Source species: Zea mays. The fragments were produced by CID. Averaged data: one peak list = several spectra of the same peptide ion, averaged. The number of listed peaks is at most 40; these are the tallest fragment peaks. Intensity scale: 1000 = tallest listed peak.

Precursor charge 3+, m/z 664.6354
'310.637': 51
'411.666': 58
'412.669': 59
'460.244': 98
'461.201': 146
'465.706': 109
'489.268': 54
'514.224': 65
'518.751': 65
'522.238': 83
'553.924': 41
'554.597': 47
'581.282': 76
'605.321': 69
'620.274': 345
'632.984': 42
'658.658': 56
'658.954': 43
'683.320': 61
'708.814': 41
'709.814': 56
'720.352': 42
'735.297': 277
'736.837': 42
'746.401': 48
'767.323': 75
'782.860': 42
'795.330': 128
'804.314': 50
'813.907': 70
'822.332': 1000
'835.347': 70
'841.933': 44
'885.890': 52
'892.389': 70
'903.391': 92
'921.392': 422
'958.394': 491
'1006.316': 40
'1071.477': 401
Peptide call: GEWHLN(deam)GYIVSDC(cam)DAVR (prob. 0.99)
PTMs: deamidation on N6 and carbamidomethylation on C13 | Chemical formula: C86H126N24O29S | Matched intensity: 70% | Bonds covered: 8 of 16 | Residues the ladder does not order: G1-E2, W3-G7, D14-R17
Marked peaks: y5++ 310.637, y7++ 411.666, y4 460.244, y8++ 461.201, y5 620.274, precursor-NH3+++ 658.954, y6 735.297, b7 795.330, y7-H2O 804.314, y7 822.332, y15++ 903.391, y8 921.392, b8 958.394, b9 1071.477